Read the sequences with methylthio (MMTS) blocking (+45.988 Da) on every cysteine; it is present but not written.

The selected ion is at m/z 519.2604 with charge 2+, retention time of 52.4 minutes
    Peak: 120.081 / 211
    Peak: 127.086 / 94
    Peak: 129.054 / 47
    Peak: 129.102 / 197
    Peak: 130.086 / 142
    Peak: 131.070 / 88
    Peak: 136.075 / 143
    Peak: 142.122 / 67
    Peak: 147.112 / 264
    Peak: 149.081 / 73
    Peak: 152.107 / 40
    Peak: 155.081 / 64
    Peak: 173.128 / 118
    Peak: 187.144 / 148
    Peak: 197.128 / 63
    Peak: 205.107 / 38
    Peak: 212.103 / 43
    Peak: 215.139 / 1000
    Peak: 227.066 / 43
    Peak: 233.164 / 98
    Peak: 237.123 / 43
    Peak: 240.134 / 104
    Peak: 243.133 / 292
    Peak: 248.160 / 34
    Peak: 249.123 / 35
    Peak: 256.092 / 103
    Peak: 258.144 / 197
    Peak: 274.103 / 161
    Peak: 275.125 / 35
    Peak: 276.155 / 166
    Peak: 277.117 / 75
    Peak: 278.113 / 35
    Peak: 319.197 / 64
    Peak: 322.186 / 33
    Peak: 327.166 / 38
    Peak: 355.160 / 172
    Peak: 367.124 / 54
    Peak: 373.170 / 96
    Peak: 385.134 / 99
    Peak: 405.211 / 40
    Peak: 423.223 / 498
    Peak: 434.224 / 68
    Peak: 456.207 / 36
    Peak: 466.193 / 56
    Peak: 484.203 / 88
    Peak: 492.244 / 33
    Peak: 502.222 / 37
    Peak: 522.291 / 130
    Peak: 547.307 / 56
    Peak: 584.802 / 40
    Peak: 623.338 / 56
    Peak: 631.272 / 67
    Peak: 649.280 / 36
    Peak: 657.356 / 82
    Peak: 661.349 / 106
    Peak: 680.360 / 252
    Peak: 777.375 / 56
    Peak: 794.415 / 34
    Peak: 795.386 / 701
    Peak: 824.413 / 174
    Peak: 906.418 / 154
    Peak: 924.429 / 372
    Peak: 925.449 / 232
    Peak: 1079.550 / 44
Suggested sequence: LEDGTVFEK (prob. 99%)
Mods: none
Elemental formula: C46H72N10O17
Monoisotopic mass: 1036.5077 Da
Intensity explained: 63%
Cleavages seen: 8 of 8
Species: Marchantia polymorpha
Fragment matches:
120.081  imm F
129.102  y1-H2O
130.086  y1-NH3
147.112  y1
215.139  a2
243.133  b2
249.123  internal FE-CO
256.092  internal DGT-H2O
258.144  y2-H2O
274.103  internal DGT
276.155  y2
277.117  internal FE
373.170  internal DGTV
405.211  y3-H2O
423.223  y3
522.291  y4
623.338  y5
680.360  y6
777.375  y7-H2O
795.386  y7
906.418  y8-H2O
924.429  y8

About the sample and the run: Sample origin: Marchantia polymorpha. The protease used was trypsin. The instrument in this experiment was Orbitrap Exploris 480; ions were fragmented by HCD.